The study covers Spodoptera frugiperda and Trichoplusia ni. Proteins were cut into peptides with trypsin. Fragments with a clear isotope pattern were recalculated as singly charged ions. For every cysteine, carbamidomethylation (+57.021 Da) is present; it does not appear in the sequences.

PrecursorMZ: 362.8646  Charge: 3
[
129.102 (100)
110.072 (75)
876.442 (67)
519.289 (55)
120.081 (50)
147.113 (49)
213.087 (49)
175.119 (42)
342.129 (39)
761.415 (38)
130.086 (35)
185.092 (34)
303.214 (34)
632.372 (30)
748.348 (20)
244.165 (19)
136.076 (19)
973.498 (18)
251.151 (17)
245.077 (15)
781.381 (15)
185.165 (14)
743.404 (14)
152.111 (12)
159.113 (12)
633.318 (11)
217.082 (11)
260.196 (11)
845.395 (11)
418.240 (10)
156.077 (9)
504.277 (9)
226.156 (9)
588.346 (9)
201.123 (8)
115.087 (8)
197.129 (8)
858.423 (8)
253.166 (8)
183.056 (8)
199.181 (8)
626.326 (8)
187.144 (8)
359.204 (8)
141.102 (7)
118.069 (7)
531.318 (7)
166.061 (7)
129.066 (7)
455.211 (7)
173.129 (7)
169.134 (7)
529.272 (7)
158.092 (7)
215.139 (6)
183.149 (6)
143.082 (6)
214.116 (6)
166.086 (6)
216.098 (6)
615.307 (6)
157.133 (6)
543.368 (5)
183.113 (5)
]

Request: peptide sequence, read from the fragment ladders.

The neutral mass is 1085.572 Da for the 3+ precursor at m/z 362.8646.

Here is the y series, read from the C-terminus and starting from water plus a proton (19.018):
y1 147.113: +128.095 = K
y2 303.214: +156.101 = R
y3 418.240: +115.026 = D
y4 519.289: +101.049 = T
y5 632.372: +113.083 = L/I
y6 761.415: +129.043 = E
y7 876.442: +115.027 = D
y8 973.498: +97.056 = P
Last y ion to MH+: 113.08 = L/I

The peptide matched here is IPDEITDRK; its mass is calculated as 1085.572 Da. Telling L from I takes more than these masses.

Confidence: confident
Identified fragments: {"y1-H2O": 129.102, "y7": 876.442, "y4": 519.289, "y1": 147.113, "PDE internal": 342.129, "y6": 761.415, "y1-NH3": 130.086, "y2": 303.214, "y5": 632.372, "y8": 973.498, "y6-H2O": 743.404, "y2²⁺": 152.111, "y3": 418.240, "y7-H2O": 858.423, "b4": 455.211, "a2": 183.149}